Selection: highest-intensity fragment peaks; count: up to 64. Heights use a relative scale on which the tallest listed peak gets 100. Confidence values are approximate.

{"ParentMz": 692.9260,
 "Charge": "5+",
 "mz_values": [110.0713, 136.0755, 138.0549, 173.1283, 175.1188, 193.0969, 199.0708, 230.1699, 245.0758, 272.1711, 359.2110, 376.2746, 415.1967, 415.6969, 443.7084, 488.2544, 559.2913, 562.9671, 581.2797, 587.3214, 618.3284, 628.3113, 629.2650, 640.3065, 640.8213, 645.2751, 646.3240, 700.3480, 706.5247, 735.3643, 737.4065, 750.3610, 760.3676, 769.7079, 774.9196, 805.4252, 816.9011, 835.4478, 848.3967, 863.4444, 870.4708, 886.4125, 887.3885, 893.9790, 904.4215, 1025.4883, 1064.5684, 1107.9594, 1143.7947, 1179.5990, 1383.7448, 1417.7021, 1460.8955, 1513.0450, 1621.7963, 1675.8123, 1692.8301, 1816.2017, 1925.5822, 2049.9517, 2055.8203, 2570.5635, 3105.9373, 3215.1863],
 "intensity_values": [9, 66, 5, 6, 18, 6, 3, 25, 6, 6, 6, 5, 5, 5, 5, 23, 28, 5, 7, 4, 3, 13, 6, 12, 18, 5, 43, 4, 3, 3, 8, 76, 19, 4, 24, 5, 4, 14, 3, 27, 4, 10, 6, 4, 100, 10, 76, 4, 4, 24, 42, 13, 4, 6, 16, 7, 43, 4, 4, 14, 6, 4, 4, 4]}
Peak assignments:
y1: 175.1188
y2: 272.1711
y10: 1064.5684
y11: 1179.5990
y12 2+: 640.8213
y13: 1417.7021
y15: 1621.7963
y16: 1692.8301
y19: 2049.9517
y19 2+: 1025.4883
b1: 359.2110
b2: 488.2544
b3: 559.2913
b4: 646.3240
b5: 760.3676
b7: 904.4215
y13-H2O 2+: 700.3480
y16-NH3: 1675.8123
b4-H2O: 628.3113
b7-H2O: 886.4125
b7-NH3: 887.3885
a4: 618.3284
imm H: 110.0713
imm Y: 136.0755
tag ion: 230.1699
Suggested sequence: (tmt)-EEASNSGYGSSINQDAGFHTN(deam)GTGHGNLRPR, very strong
Mods: a TMT 6/10/11-plex tag on the N-terminus and deamidation on N21 | Molecular formula: C140[13C]4H219N46[15N]O53 | Precursor error: -1.6 ppm | Cleavages seen: 15 of 30 | Protein: RNA-binding protein 12B (RBM12B, Q8IXT5) | Residues: 115-145

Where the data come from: Biological source: Homo sapiens. Recorded for this sample: strain: hiPSC-derived retinal pigment epithelium (from IMR-90 fibroblast iPSCs); material: cells. Protease: trypsin. The spectra were recorded on Q Exactive. Note that fragments of known charge are reported as if singly charged.